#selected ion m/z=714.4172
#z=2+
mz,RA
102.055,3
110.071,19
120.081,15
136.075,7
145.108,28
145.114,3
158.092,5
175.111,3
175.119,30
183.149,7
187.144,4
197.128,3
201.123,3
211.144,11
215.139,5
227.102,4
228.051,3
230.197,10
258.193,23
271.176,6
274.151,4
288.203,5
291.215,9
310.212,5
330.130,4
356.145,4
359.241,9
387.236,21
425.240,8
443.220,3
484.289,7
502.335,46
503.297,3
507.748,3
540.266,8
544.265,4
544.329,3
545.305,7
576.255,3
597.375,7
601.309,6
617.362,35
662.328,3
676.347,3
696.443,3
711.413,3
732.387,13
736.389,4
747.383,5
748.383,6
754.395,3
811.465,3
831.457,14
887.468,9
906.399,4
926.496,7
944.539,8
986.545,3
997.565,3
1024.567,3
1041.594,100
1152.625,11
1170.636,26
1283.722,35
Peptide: [+144.1021]-LEPLVDDLTLR [0.99]
Calculated mass: 1426.8153 Da
Precursor error: +3.2 ppm
Matched intensity: 72%
Bond coverage: 9 of 10
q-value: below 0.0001
From protein: Isoform 2 of Inhibitor of nuclear factor kappa-B kinase-interacting protein (Ikbip, Q9DBZ1-2)
Residues: 291-301
Observed mass: 1426.820 Da
Stretches of unproven order: L8-T9
Identified fragments:
mz,ion
102.055,imm. E
145.108,cleaved tag
158.092,y1-NH3
175.119,y1
183.149,PL-CO internal
187.144,LT-CO internal
197.128,LT-H2O internal
211.144,PL internal
215.139,LT internal
227.102,EP internal
230.197,a1
258.193,b1
271.176,y2-NH3
288.203,y2
310.212,PLV internal
330.130,VDD internal
359.241,a2
387.236,b2
425.240,PLVD internal
484.289,b3
502.335,y4
540.266,PLVDD internal
597.375,b4
617.362,y5
696.443,b5
732.387,y6
811.465,b6
831.457,y7
926.496,b7
944.539,y8
1024.567,y9-NH3
1041.594,y9
1152.625,y10-H2O
1170.636,y10

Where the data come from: Organism: Mus musculus. Sample details: material: sperm; itraq mix: Cmtm4 knockout and wild type. The proteins had been digested by trypsin. Data acquired on Q Exactive.